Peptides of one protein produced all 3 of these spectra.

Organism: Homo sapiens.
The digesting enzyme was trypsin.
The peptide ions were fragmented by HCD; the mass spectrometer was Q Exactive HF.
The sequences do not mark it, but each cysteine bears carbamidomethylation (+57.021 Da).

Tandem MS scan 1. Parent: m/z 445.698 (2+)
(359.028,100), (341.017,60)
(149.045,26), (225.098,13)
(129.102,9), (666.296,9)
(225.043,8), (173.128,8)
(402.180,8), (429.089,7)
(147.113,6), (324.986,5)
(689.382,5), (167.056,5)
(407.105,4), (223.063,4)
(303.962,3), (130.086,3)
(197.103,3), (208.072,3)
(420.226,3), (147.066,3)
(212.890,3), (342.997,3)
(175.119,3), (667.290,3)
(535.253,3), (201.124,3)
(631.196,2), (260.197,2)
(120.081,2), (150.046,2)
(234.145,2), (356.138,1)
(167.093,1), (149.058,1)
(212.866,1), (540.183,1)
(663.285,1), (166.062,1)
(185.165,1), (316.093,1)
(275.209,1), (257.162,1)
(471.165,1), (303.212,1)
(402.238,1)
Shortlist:
1) SHMDCIK [99%]
Fragment annotation:
b2	225.098
y1-H2O	129.102
y5	666.296
y6++	402.180
y1	147.113
y1-NH3	130.086
a2	197.103
y3	420.226
y4	535.253
b5	631.196
y2	260.197
b3	356.138
b4	471.165

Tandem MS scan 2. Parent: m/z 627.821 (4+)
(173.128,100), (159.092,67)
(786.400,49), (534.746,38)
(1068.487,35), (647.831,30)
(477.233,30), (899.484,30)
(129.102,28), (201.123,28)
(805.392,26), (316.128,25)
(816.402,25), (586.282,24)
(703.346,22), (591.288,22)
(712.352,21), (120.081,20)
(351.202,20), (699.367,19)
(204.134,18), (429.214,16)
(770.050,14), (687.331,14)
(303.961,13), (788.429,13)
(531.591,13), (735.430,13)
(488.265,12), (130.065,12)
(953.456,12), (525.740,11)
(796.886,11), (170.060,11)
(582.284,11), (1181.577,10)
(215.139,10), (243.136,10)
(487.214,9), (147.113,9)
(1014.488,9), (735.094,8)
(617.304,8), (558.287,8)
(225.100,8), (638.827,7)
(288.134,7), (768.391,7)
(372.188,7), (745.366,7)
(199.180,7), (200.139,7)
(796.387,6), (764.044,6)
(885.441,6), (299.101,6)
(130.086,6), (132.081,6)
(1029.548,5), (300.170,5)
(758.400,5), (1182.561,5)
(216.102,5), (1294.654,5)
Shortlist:
1) TVGGKEDVIWELLN(deam)HAQEHFGK [99%]
Fragment annotation:
a2	173.128
immonium W	159.092
b8	786.400
y9++	534.746
y9	1068.487
y11++	647.831
y8++	477.233
b9	899.484
y1-H2O	129.102
b2	201.123
y13++	805.392
int. WE	316.128
y7	816.402
y12-H2O++	703.346
y10++	591.288
y12++	712.352
immonium F	120.081
y3	351.202
y2	204.134
int. IWE	429.214
y20+++	770.050
b7	687.331
y4	488.265
y8	953.456
y9-H2O++	525.740
y13-NH3++	796.886
y10-H2O++	582.284
y10	1181.577
int. EL-CO	215.139
int. EL	243.136
y1	147.113
y5	617.304
y11-H2O++	638.827
int. WE-CO	288.134
b8-H2O	768.391
int. GGKE	372.188
y6	745.366
y13-H2O++	796.387
y1-NH3	130.086
int. IW	300.170
a8	758.400
y11	1294.654

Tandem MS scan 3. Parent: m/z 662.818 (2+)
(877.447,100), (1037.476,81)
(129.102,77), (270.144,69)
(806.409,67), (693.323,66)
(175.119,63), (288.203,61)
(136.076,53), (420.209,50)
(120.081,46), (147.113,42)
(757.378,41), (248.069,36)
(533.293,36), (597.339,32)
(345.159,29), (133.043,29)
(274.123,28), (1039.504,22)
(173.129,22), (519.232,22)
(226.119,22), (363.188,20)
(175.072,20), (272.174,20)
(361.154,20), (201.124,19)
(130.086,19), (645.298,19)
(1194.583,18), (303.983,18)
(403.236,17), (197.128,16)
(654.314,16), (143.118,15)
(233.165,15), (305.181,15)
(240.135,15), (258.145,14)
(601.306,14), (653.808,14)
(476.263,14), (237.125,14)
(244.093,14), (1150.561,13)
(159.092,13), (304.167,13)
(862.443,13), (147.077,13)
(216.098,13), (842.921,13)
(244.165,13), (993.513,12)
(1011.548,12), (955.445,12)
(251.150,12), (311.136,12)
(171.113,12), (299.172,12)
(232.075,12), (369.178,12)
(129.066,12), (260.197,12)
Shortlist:
1) SSLCALCIGSEK [99%]
Fragment annotation:
y8	877.447
y9	1037.476
y1-H2O	129.102
b3-H2O	270.144
y7	806.409
y6	693.323
y4	420.209
y1	147.113
y5	533.293
int. LCA	345.159
immonium C(cam)	133.043
y3	363.188
b2	175.072
int. SLC	361.154
y1-NH3	130.086
precursor-H2O++ 13C	654.314
y2-H2O	258.145
precursor-H2O++	653.808
y10	1150.561
a2	147.077

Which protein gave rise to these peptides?
Serotransferrin (TF, Q29443, Bos taurus).

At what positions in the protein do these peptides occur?
SHMDCIK (62-68), TVGGKEDVIWELLNHAQEHFGK (278-299), SSLCALCIGSEK (515-526).

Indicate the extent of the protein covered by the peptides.
The peptides include 41 of the 704 residues of the protein (6%).